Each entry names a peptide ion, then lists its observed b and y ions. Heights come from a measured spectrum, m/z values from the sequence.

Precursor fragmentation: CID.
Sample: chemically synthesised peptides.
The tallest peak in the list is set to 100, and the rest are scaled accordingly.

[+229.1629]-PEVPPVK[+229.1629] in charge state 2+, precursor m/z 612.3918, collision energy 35
<peaks>
376.276;11 = y1
456.266;46 = b2
475.344;2 = y2
555.334;66 = b3
572.397;8 = y3
652.387;4 = b4
669.450;100 = y4
768.518;16 = y5
848.508;4 = b6
897.561;1 = y6
</peaks>

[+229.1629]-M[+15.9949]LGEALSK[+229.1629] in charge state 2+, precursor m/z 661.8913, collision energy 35
<peaks>
376.276;45 = y1
377.206;58 = b1
463.308;82 = y2
473.792;3 = y7++
490.290;39 = b2
547.311;16 = b3
576.392;50 = y3
647.429;100 = y4
676.354;37 = b4
747.391;26 = b5
776.472;16 = y5
833.493;79 = y6
860.475;39 = b6
946.577;79 = y7
947.507;45 = b7
</peaks>

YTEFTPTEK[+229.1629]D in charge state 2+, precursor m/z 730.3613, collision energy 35
<peaks>
265.118;2 = b2
394.161;4 = b3
409.727;4 = y5++
460.250;4 = y6++
491.303;8 = y2
533.785;2 = y7++
541.229;6 = b4
598.306;11 = y8++
620.345;5 = y3
642.277;23 = b5
648.830;5 = y9++
663.843;49 = b9++
818.446;100 = y5
919.493;24 = y6
969.420;12 = b8
1066.562;8 = y7
1195.604;3 = y8
</peaks>